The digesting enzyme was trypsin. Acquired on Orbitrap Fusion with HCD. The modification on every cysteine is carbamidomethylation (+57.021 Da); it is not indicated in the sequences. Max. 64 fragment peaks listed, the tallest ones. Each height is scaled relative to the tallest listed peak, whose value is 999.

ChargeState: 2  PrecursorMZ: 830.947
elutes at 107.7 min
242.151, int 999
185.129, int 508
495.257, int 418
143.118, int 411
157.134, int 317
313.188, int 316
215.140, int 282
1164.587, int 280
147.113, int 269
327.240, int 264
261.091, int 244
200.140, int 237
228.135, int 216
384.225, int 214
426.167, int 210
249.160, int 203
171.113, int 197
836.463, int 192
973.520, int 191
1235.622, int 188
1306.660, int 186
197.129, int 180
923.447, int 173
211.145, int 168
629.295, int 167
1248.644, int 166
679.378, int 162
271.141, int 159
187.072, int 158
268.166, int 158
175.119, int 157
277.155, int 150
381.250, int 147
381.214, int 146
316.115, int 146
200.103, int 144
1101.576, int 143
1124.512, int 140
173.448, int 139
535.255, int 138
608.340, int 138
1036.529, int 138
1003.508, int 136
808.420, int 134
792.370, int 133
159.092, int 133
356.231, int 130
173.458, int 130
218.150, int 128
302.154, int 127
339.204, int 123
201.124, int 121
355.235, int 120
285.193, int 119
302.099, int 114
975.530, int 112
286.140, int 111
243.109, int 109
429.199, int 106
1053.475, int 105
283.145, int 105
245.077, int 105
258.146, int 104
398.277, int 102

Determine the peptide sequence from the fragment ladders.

The 2+ precursor ion, m/z 830.947, has neutral mass 1659.879 Da.

In the y series, reading runs from the C-terminus and begins at water plus a proton (19.018):
y1 147.113: +128.095 = K
y2 218.150: +71.037 = A
y3 381.214: +163.064 = Y
y4 495.257: +114.043 = N
y5 608.340: +113.083 = L/I
y6 679.378: +71.038 = A
y7 808.420: +129.042 = E
y8 923.447: +115.027 = D
y9 1036.529: +113.082 = L/I
y? 1164.587: +128.058 = possibly Q, or A + G (order not shown)
y? 1235.622: +71.035 = A
y? 1306.660: +71.038 = A
Taking the last y ion from MH+ leaves 354.23 = an open gap

Here is the b series, read from the N-terminus and starting from a proton (1.007):
b2 185.129: +184.122 = possibly A + L/I (order not shown)
b3 242.151: +57.022 = G
b4 355.235: +113.084 = L/I

Combined: [gap 184.122]GLAA[gap 128.058]LDEALNYAK. These steps give only the mass of each gap. L = Leu or Ile.

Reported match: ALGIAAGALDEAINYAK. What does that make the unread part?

The gap of 184.122 is AL, calculated 184.121.
The gap of 128.058 is GA, calculated 128.059.
Total: 1659.883 Da calculated, 1659.879 Da from the precursor.

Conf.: confident, 99%
Annotated peaks:
147.113  y1
218.150  y2
381.214  y3
495.257  y4
608.340  y5
679.378  y6
808.420  y7
923.447  y8
1036.529  y9
1164.587  y11
1235.622  y12
1306.660  y13
185.129  b2
242.151  b3
355.235  b4
200.140  y2-H2O
201.124  y2-NH3
157.134  a2
327.240  a4
200.103  AAG internal
271.141  AAGA internal
313.188  GIAA internal
316.115  DEA internal
429.199  ALDE internal